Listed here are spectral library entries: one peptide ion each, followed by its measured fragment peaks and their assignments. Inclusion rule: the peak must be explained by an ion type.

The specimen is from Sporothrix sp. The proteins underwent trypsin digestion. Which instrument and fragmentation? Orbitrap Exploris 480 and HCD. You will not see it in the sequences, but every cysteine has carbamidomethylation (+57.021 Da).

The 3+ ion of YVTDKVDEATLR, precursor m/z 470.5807
m/z 175.119 (I=100) = y1;
m/z 136.076 (I=57) = imm Y;
m/z 235.144 (I=19) = a2;
m/z 158.093 (I=17) = y1-NH3;
m/z 704.357 (I=14) = y6;
m/z 803.426 (I=13) = y7;
m/z 574.306 (I=5) = y10++;
m/z 589.333 (I=5) = y5;
m/z 466.265 (I=5) = y8++;
m/z 157.108 (I=3) = y1-H2O
Assignment confidence: 0.99

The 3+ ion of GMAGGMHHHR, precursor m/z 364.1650
m/z 161.074 (I=100) = a2;
m/z 449.237 (I=90) = y3;
m/z 175.119 (I=80) = y1;
m/z 451.712 (I=79) = y8++;
m/z 416.193 (I=71) = y7++;
m/z 312.178 (I=66) = y2;
m/z 586.295 (I=44) = y4;
m/z 293.652 (I=40) = y4++;
m/z 189.069 (I=39) = b2;
m/z 186.087 (I=20) = AGG internal;
m/z 387.683 (I=13) = y6++;
m/z 275.127 (I=13) = HH internal;
m/z 225.123 (I=13) = y3++;
m/z 129.067 (I=8) = AG internal;
m/z 383.150 (I=8) = GGMH internal;
m/z 295.153 (I=7) = y2-NH3;
m/z 774.362 (I=7) = y6;
m/z 831.381 (I=6) = y7;
m/z 359.171 (I=6) = y5++;
m/z 247.131 (I=5) = HH-CO internal;
m/z 269.108 (I=4) = MH internal;
m/z 260.109 (I=4) = b3
Assignment confidence: 0.99

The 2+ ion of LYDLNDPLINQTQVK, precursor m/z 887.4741
m/z 1040.611 (I=100) = y9;
m/z 392.182 (I=83) = b3;
m/z 136.076 (I=61) = imm Y;
m/z 129.102 (I=51) = y1-H2O;
m/z 249.159 (I=47) = a2;
m/z 717.394 (I=44) = y6;
m/z 147.113 (I=40) = y1;
m/z 830.469 (I=26) = y7;
m/z 277.154 (I=26) = b2;
m/z 1155.652 (I=25) = y10;
m/z 229.154 (I=24) = y2-NH3;
m/z 1269.684 (I=22) = y11;
m/z 130.086 (I=15) = y1-NH3;
m/z 520.805 (I=13) = y9++;
m/z 734.344 (I=12) = b6
Assignment confidence: 0.99

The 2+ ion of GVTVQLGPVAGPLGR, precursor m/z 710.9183
m/z 823.479 (I=100) = y9;
m/z 936.563 (I=49) = y10;
m/z 766.457 (I=43) = y8;
m/z 1064.622 (I=39) = y11;
m/z 240.134 (I=26) = b3-H2O;
m/z 258.145 (I=25) = b3;
m/z 339.203 (I=16) = b4-H2O;
m/z 499.298 (I=16) = y5;
m/z 157.097 (I=15) = b2;
m/z 129.102 (I=14) = a2;
m/z 570.338 (I=12) = y6;
m/z 173.129 (I=12) = VT-CO internal;
m/z 1047.598 (I=10) = y11-NH3;
m/z 201.123 (I=9) = VT internal;
m/z 228.134 (I=9) = VQ internal;
m/z 329.181 (I=9) = TVQ internal;
m/z 175.119 (I=6) = y1;
m/z 226.119 (I=6) = AGP internal;
m/z 1163.692 (I=5) = y12;
m/z 357.214 (I=5) = b4;
m/z 442.275 (I=5) = y4;
m/z 242.150 (I=4) = QL internal;
m/z 482.271 (I=4) = y5-NH3;
m/z 232.141 (I=4) = y2;
m/z 806.456 (I=4) = y9-NH3;
m/z 183.113 (I=4) = VT-H2O internal;
m/z 467.261 (I=3) = b5-H2O;
m/z 214.155 (I=3) = QL-CO internal;
m/z 580.350 (I=3) = b6-H2O;
m/z 197.128 (I=3) = PV internal;
m/z 171.113 (I=3) = LG internal;
m/z 311.170 (I=3) = TVQ-H2O internal
Assignment confidence: 0.99

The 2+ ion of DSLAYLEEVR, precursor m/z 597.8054
m/z 808.421 (I=100) = y6;
m/z 879.456 (I=72) = y7;
m/z 175.119 (I=60) = y1;
m/z 298.140 (I=49) = b3-H2O;
m/z 645.358 (I=48) = y5;
m/z 136.076 (I=43) = imm Y;
m/z 532.272 (I=27) = y4;
m/z 316.150 (I=24) = b3;
m/z 274.188 (I=22) = y2;
m/z 203.066 (I=19) = b2;
m/z 387.188 (I=12) = b4;
m/z 175.071 (I=11) = a2;
m/z 992.545 (I=11) = y8;
m/z 403.231 (I=11) = y3
Assignment confidence: 0.99